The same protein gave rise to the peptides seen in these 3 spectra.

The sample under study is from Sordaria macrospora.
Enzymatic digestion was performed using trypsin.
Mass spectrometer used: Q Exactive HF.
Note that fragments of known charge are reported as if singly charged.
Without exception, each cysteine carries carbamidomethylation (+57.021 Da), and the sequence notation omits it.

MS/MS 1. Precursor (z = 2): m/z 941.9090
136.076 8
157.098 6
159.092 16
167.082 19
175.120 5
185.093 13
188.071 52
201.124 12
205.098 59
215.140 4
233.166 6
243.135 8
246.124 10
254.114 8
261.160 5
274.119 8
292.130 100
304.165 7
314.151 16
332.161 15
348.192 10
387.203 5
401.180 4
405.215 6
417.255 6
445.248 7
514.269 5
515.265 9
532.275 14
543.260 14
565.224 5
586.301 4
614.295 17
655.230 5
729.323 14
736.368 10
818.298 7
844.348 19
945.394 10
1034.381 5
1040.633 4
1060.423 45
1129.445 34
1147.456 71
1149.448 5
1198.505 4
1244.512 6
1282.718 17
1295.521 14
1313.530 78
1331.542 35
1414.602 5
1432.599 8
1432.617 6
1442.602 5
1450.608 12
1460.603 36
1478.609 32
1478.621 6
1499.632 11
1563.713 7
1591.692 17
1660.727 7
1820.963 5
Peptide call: IEYHADDTDSPSFLSW, 0.99
Ion assignments: y1 +W 205.10, y2 +S 292.13, y3 +L 405.22, y6 +PSF 736.37, b2 +IE 243.14, b4 +YH 543.26, b5 +A 614.30, b6 +D 729.32, b7 +D 844.35, b8 +T 945.39, b9 +D 1060.42, b10 +S 1147.46, b11 +P 1244.51, b12 +S 1331.54, b13 +F 1478.61, b14 +L 1591.69, y2-H2O 274.12, y3-H2O 387.20, b10-H2O 1129.45, b10-H2O++ 565.22, b12-H2O 1313.53, b13-H2O 1460.60, b15-H2O 1660.73, a2 215.14, a4 515.27, a5 586.30, a13 1450.61, internal SP-CO 157.10, internal SP-H2O 167.08, internal SP 185.09, internal LS 201.12, internal FL-CO 233.17, internal FL 261.16, internal PSF-H2O 314.15, internal PSF 332.16, internal SFL 348.19, internal PSFL 445.25, internal PSFLS 532.28, immonium Y 136.08, immonium W 159.09

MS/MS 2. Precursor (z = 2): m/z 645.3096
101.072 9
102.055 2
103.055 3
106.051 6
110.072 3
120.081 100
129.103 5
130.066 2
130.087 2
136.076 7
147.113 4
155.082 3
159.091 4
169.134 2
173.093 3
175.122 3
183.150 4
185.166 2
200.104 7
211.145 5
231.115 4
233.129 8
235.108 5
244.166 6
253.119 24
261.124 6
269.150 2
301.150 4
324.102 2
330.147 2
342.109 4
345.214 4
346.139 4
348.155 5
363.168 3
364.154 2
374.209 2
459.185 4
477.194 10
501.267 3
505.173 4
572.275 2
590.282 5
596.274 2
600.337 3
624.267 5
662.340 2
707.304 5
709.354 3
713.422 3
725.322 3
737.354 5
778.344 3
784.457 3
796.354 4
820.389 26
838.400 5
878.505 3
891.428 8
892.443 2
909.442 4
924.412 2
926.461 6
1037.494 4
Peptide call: LPYSEFTAQFS, 0.90
Ion assignments: y1 +S 106.05, y2 +F 253.12, b2 +LP 211.15, b3 +Y 374.21, b5 +SE 590.28, b6 +F 737.35, b7 +T 838.40, b8 +A 909.44, b9 +Q 1037.49, y2-H2O 235.11, y3-H2O 363.17, y3-NH3 364.15, b5-H2O 572.28, b7-H2O 820.39, b8-H2O 891.43, a2 183.15, a6 709.35, internal TA-H2O 155.08, internal TA 173.09, internal AQ 200.10, internal PY-CO 233.13, internal PY 261.12, internal TAQ 301.15, internal PYS-H2O 330.15, internal PYS 348.16, internal PYSEF 624.27, immonium Q 101.07, immonium E 102.06, immonium F 120.08, immonium Y 136.08

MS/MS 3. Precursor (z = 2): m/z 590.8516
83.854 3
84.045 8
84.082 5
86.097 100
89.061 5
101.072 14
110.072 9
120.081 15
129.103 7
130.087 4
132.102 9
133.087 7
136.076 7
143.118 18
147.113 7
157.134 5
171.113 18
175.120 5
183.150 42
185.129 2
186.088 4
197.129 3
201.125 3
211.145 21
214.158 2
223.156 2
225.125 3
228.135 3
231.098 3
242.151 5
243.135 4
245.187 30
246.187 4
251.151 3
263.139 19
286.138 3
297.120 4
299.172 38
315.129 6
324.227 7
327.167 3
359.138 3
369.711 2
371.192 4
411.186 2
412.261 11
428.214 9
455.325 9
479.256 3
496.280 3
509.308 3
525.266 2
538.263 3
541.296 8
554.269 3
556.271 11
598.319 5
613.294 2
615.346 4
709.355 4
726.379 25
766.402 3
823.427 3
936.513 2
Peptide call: AVQIEGQPIIL, 0.99
Ion assignments: y1 +L 132.10, y2 +I 245.19, y4 +PI 455.33, b2 +AV 171.11, b3 +Q 299.17, b4 +I 412.26, b5 +E 541.30, b6 +G 598.32, b7 +Q 726.38, b8 +P 823.43, b9 +I 936.51, b7-NH3 709.36, a2 143.12, internal PI-CO 183.15, internal GQ 186.09, internal PI 211.15, internal IE-H2O 225.13, internal VQ 228.14, internal QI 242.15, internal IE 243.14, internal EGQ-H2O 297.12, internal EGQ 315.13, internal PII 324.23, internal QIE 371.19, internal QIEG 428.21, immonium E-H2O 84.05, immonium L/I 86.10, immonium Q 101.07

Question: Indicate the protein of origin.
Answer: Biotin carboxylase (SMACR_09567, A0A8S8ZG96).